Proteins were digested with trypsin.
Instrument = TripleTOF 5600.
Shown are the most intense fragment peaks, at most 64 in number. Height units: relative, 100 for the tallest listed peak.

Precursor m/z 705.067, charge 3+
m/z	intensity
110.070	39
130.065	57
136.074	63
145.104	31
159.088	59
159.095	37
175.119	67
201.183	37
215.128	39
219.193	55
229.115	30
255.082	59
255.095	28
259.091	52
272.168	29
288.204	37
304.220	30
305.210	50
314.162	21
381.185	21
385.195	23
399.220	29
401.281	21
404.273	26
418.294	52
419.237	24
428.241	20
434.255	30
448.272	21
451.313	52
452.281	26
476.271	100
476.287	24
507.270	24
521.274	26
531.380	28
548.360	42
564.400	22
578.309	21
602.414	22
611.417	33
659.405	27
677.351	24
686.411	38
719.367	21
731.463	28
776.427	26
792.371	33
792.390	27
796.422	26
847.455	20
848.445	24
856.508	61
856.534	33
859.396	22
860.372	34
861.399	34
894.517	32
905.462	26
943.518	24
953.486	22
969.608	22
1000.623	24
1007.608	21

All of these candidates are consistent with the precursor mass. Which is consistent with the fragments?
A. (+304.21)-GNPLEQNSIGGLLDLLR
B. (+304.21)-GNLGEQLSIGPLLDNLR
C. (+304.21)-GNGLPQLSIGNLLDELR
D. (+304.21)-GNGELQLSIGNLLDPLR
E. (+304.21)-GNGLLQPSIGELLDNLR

Answer: A ((+304.21)-GNPLEQNSIGGLLDLLR). A count of matched b and y ions gives 8 for A, 3 for B, 3 for C, 3 for D and 3 for E.

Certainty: very strong
Identified fragments:
m/z 175.12: y1
m/z 288.20: y2
m/z 305.21: cleaved tag
m/z 401.28: y3
m/z 476.27: b2
m/z 686.41: b4
m/z 856.53: y8
m/z 943.52: b6
m/z 969.61: y9